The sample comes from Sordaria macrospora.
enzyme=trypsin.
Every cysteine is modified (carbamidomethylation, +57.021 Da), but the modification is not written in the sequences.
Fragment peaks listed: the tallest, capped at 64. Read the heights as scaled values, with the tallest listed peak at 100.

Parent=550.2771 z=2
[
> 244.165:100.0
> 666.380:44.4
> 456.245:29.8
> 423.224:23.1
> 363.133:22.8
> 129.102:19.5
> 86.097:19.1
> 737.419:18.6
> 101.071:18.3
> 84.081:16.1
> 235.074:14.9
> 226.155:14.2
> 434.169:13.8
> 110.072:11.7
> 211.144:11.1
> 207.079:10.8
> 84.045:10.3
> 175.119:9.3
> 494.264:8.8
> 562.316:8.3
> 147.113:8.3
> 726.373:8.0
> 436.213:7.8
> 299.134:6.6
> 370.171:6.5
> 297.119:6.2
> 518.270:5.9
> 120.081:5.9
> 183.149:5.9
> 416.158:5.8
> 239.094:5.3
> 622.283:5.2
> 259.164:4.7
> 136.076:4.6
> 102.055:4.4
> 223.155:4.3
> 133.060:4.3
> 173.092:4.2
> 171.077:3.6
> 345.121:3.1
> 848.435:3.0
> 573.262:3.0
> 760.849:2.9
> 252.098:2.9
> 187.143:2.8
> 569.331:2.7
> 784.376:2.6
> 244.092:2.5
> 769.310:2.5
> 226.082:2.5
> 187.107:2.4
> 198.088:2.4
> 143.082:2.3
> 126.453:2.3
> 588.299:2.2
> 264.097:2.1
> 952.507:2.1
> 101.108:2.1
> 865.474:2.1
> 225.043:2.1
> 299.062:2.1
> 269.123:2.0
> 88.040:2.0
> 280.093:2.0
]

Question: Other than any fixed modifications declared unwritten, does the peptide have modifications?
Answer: Yes, oxidation on M1.

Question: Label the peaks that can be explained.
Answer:
- 147.113: y1 +K
- 244.165: y2 +P
- 456.245: y4 +PD
- 569.331: y5 +L
- 666.380: y6 +P
- 737.419: y7 +A
- 865.474: y8 +Q
- 952.507: y9 +S
- 235.074: b2 +M(ox)S
- 363.133: b3 +Q
- 434.169: b4 +A
- 129.102: y1-H2O
- 226.155: y2-H2O
- 171.077: b2-CH4SO
- 299.134: b3-CH4SO
- 345.121: b3-H2O
- 370.171: b4-CH4SO
- 416.158: b4-H2O
- 207.079: a2
- 183.149: int PL-CO
- 211.144: int PL
- 423.224: int PLPD
- 84.045: imm(Q-NH3)
- 84.081: imm(K-NH3)
- 86.097: imm(L/I)
- 88.040: imm(D)
- 101.071: imm(Q)
- 101.108: imm(K)

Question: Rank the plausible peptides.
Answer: M(ox)SQAPLPDPK 0.99